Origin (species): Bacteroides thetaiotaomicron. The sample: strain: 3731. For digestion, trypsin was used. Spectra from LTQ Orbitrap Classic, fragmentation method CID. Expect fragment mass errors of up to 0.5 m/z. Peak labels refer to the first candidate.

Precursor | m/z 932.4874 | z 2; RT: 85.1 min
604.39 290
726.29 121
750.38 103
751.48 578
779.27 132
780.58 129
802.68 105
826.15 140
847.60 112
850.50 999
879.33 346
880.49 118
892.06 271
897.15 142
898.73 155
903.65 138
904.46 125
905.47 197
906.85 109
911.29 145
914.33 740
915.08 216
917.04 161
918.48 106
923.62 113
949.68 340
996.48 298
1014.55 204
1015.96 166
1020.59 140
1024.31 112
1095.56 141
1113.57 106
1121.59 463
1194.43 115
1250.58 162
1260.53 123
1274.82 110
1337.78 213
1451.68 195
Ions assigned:
- y5+, 604.39
- b7-NH3+, 726.29
- y6+, 751.48
- y7+, 850.50
- precursor-H2O++, 923.62
- y8+, 949.68
- b10-H2O+, 996.48
- b10+, 1014.55
- y9+, 1020.59
- b11-H2O+, 1095.56
- b11+, 1113.57
- y10+, 1121.59
- y11+, 1250.58
- b12+, 1260.53
- y12+, 1337.78
- y13+, 1451.68
Call: ELGLNSETAVVFNLTEK
Assignment confidence: 0.99
Precursor error: -1.2 ppm; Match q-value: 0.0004; From protein: Phosphoenolpyruvate carboxykinase (ATP) (pckA, Q8A414); Protein positions: 176-192; Species: Bacteroides thetaiotaomicron; Measured neutral mass: 1862.960 Da; Order not shown by the fragments: E1-L4, N13-K17